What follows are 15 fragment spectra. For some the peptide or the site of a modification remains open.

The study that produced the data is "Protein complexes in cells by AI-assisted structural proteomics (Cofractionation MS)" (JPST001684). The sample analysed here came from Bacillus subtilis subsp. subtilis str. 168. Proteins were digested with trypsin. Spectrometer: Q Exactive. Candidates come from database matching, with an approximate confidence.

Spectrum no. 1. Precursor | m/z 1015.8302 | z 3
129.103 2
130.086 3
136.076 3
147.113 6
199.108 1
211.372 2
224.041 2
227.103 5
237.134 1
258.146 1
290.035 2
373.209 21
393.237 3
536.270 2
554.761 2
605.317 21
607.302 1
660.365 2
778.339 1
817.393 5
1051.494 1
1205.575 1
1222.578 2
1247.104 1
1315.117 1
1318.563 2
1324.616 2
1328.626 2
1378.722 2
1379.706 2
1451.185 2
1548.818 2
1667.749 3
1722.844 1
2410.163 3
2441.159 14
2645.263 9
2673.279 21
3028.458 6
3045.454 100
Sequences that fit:
1. HVRPDPDAYGSQC[+71.0371]GLTEILRETYPEK | 90%
Species: Bacillus subtilis
Labelled peaks: precursor = 3045.45, b5 = 605.32, y3 = 373.21, b23 = 2673.28, y21 = 2441.16, a23 = 2645.26, y1 = 147.11, b7 = 817.39, PE internal = 227.10, y1-NH3 = 130.09, immonium Y = 136.08, b3 = 393.24, b15 = 1667.75, b23-NH3²⁺ = 1328.63, y1-H2O = 129.10, y11 = 1378.72, y4 = 536.27, y13 = 1548.82, b10²⁺ = 554.76, b9 = 1051.49, b22-NH3²⁺ = 1247.10, b2 = 237.13, y14 = 1722.84, PE-CO internal = 199.11, y2-H2O = 258.15

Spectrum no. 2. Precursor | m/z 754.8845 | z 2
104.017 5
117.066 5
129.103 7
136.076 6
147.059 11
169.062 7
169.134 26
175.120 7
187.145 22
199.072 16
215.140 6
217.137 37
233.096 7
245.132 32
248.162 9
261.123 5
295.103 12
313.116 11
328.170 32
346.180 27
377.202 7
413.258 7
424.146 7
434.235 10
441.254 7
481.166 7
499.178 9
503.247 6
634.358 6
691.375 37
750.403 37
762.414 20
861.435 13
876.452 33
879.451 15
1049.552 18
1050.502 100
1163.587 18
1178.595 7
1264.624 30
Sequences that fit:
1. IMTIC[+71.0371]NAGSIATSR | 90%
Species: Bacillus subtilis
Labelled peaks: y10 = 1050.50, a2 = 217.14, y7 = 691.38, y9 = 876.45, b3-H2O = 328.17, b2 = 245.13, y12 = 1264.62, b3 = 346.18, TI-CO internal = 187.15, y8 = 762.41, y11 = 1163.59, y4 = 434.24, MT internal = 233.10, b4-H2O = 441.25, y1 = 175.12, y6 = 634.36, TI internal = 215.14

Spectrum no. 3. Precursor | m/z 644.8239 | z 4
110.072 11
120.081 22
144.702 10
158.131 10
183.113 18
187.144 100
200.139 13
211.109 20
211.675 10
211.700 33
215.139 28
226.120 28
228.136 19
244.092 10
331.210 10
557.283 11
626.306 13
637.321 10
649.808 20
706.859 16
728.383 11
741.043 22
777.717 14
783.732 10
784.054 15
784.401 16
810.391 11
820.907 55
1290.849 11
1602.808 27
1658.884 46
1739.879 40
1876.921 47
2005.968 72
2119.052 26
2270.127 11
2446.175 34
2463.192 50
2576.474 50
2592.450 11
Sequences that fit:
1. LNETIEHVTQLADRYEFGEVGR | 90%
Calculated monoisotopic mass: 2575.2667 Da
Species: Bacillus subtilis
Labelled peaks: TI-CO internal = 187.14, y17 = 2005.97, y14²⁺ = 820.91, y21 = 2463.19, y16 = 1876.92, y15 = 1739.88, y21-NH3 = 2446.18, TI internal = 215.14, b14-H2O = 1602.81, y18 = 2119.05, immonium F = 120.08, b2-NH3 = 211.11, y11²⁺ = 649.81, b2 = 228.14, y16³⁺ = 626.31, a2 = 200.14, immonium H = 110.07, NE internal = 244.09, y3 = 331.21, y20³⁺ = 783.73

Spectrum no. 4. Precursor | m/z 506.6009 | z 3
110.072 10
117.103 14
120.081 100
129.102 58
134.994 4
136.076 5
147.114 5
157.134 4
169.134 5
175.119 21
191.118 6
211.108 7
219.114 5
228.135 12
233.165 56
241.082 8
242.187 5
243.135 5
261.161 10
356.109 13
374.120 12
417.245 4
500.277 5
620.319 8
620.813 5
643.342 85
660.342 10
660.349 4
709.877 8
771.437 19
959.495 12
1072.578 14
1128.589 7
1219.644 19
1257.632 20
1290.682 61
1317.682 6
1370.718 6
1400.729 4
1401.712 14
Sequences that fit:
1. FIEEDLKPEIER | 99%
Calculated monoisotopic mass: 1516.7773 Da
Species: Bacillus subtilis
Labelled peaks: immonium F = 120.08, y5 = 643.34, a2 = 233.17, y1 = 175.12, y10 = 1257.63, y6 = 771.44, EED-H2O internal = 356.11, EED internal = 374.12, b2 = 261.16, y10-H2O²⁺ = 620.32, y9 = 1128.59, y11 = 1370.72, y10-NH3²⁺ = 620.81, LK internal = 242.19, IE internal = 243.14, y8²⁺ = 500.28, y3 = 417.25

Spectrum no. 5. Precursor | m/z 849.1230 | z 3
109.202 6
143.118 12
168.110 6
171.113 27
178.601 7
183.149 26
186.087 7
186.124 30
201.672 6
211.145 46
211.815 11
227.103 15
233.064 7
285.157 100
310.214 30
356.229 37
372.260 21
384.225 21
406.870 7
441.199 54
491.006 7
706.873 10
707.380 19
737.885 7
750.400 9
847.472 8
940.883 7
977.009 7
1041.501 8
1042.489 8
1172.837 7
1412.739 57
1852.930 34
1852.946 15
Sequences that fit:
1. VANVPIVPEVDPPEELFNVDPKK | 90%
Calculated monoisotopic mass: 2544.3476 Da
Species: Bacillus subtilis
Labelled peaks: b3 = 285.16, y12 = 1412.74, PEVD internal = 441.20, PI internal = 211.15, a4 = 356.23, y16 = 1852.93, VPI internal = 310.21, b2 = 171.11, PI-CO internal = 183.15, b4 = 384.23, y3 = 372.26, PE internal = 227.10, a2 = 143.12, y12²⁺ = 706.87, y7 = 847.47, AN internal = 186.09

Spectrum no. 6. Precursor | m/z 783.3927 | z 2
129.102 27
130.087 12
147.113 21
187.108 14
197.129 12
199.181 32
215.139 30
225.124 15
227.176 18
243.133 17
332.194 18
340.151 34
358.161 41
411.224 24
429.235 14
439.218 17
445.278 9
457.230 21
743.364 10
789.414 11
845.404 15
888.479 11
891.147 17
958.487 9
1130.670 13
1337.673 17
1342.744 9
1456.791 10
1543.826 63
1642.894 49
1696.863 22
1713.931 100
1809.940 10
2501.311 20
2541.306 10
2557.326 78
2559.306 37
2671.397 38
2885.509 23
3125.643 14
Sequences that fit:
1. [Gln->pyro-Glu]-QVTLEELESIHER | 60%
2. ELSNTKLEFNDQK | 5%
Labelled peaks (first sequence): y11-H2O = 1337.67

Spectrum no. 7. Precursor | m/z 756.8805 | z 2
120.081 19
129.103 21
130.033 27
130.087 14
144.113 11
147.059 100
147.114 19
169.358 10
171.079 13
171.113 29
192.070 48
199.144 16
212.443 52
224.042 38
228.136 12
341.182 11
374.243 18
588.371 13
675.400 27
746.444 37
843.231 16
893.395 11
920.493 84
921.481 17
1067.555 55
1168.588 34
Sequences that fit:
1. IGC[+71.0371]TFC[+71.0371]ASTLGGLK | 90%
Species: Bacillus subtilis
Labelled peaks: y9 = 920.49, y10 = 1067.56, y8 = 746.44, y11 = 1168.59, b2 = 171.11, y7 = 675.40, y1-H2O = 129.10, immonium F = 120.08, y1 = 147.11, y4 = 374.24, y1-NH3 = 130.09, y6 = 588.37, LGG internal = 228.14

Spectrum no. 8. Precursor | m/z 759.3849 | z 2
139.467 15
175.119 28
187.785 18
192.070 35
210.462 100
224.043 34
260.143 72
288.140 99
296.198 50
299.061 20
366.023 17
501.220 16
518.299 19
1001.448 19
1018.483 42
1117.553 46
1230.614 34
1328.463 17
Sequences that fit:
1. IC[+71.0371]IVQQEDTIER | 90%
Species: Bacillus subtilis
Labelled peaks: b2 = 288.14, a2 = 260.14, y9 = 1117.55, y8 = 1018.48, y10 = 1230.61, y1 = 175.12, y4 = 518.30, y8-NH3 = 1001.45

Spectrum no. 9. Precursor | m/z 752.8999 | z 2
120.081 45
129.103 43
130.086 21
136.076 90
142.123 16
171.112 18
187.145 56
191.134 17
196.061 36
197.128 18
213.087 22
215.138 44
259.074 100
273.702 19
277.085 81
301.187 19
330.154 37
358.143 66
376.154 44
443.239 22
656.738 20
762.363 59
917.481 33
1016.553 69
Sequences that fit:
1. EM[Oxidation]VIVTDDQVVIK | 90%
Calculated monoisotopic mass: 1503.7854 Da
Species: Bacillus subtilis
Labelled peaks: b2-H2O = 259.07, b2 = 277.09, y9 = 1016.55, b3-H2O = 358.14, b3 = 376.15, y1-H2O = 129.10, y8 = 917.48, b2-CH4SO = 213.09, y1-NH3 = 130.09

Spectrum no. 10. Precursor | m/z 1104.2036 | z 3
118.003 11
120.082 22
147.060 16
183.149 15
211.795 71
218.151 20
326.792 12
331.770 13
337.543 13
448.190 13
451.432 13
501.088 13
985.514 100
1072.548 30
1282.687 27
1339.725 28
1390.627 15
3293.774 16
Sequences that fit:
1. ELGFNLVGYGC[+71.0371]TTC[+71.0371]IGNSGPLSPEIEEAVAK | 60%
Labelled peaks: y9 = 985.51, y10 = 1072.55, y13 = 1339.73, y12 = 1282.69, immonium F = 120.08, y2 = 218.15

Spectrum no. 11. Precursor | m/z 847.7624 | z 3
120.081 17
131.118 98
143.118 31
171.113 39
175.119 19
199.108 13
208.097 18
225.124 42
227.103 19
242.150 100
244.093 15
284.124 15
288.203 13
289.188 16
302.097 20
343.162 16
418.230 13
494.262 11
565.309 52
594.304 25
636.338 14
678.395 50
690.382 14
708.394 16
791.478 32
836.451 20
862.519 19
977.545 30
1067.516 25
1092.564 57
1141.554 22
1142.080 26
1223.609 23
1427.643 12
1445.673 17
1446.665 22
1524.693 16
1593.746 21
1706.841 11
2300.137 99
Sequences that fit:
1. LQPEGPLTLFGYSAGC[+71.0371]SLAFEAAK | 90%
Species: Bacillus subtilis
Labelled peaks: b2 = 242.15, y22 = 2300.14, b2-NH3 = 225.12, y10 = 1067.52, y22-H2O²⁺ = 1141.55, y14 iso1 = 1446.67, b8 = 836.45, immonium F = 120.08, y14 = 1445.67, y3 = 289.19, PEG internal = 284.12, y6 = 636.34, y4 = 418.23, PEGPL internal = 494.26

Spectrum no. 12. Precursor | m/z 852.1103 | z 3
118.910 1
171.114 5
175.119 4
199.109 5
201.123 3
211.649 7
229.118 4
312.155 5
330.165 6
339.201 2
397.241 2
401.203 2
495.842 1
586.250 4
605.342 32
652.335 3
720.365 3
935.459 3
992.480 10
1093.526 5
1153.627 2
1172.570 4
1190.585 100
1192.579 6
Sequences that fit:
1. LDTIASFFSIGVIPTGSQDPYGLR | 90%
Calculated monoisotopic mass: 2553.3115 Da
Species: Bacillus subtilis
Labelled peaks: y11 = 1190.59, y5 = 605.34, y9 = 992.48, b3 = 330.17, b3-H2O = 312.16, IG internal = 171.11, PT internal = 199.11, y10 = 1093.53, y1 = 175.12, y11-H2O = 1172.57, PTGSQD internal = 586.25, b2 = 229.12, y8 = 935.46, y6 = 720.37, y12²⁺ = 652.34, a2 = 201.12, DTIA internal = 401.20

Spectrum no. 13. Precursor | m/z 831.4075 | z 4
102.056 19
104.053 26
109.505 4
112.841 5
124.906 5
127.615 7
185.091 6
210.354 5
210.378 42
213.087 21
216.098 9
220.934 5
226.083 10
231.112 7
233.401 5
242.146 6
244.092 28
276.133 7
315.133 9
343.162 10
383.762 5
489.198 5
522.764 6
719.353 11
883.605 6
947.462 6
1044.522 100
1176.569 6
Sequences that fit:
1. QFETFQILNEKGEVVNEAAMPDLTDDQLK | 60%
Labelled peaks: y9 = 1044.52, NE internal = 244.09, immonium M = 104.05, PD internal = 213.09, immonium E = 102.06, y6 = 719.35, NE-H2O internal = 226.08, VNE internal = 343.16, NE-CO internal = 216.10, b2 = 276.13, y8 = 947.46, y9²⁺ = 522.76, PD-CO internal = 185.09, b4-NH3 = 489.20

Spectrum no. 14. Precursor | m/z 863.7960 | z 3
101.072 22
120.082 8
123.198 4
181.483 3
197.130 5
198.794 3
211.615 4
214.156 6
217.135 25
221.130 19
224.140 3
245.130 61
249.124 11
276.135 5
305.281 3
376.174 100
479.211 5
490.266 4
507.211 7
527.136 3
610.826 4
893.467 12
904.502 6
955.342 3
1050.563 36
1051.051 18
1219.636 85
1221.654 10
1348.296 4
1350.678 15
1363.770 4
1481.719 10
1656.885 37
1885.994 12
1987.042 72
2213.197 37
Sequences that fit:
1. TFQIITTQPELMVETIRDQLGR | 90%
Calculated monoisotopic mass: 2588.3632 Da
Species: Bacillus subtilis
Labelled peaks: y17 = 1987.04, y19 = 2213.20, y14 = 1656.89, y18²⁺ = 1050.56, immonium Q = 101.07, a2 = 221.13, y16 = 1885.99, b2 = 249.12, immonium F = 120.08, b4 = 490.27

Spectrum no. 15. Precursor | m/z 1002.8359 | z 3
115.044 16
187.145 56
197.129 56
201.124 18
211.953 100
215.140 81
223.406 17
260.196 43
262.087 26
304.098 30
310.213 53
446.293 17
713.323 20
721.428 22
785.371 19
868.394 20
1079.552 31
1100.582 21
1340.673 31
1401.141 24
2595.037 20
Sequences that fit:
1. LTLSC[+71.0371]EMTINSQGQVTEHEIFQSVIK | 60%
Labelled peaks: b2 = 215.14, b2-H2O = 197.13, a2 = 187.15, b3-H2O = 310.21, y2 = 260.20, y19²⁺ = 1079.55, C[+71.0371]E internal = 304.10, SC[+71.0371] internal = 262.09, y6 = 721.43, LS internal = 201.12, y4 = 446.29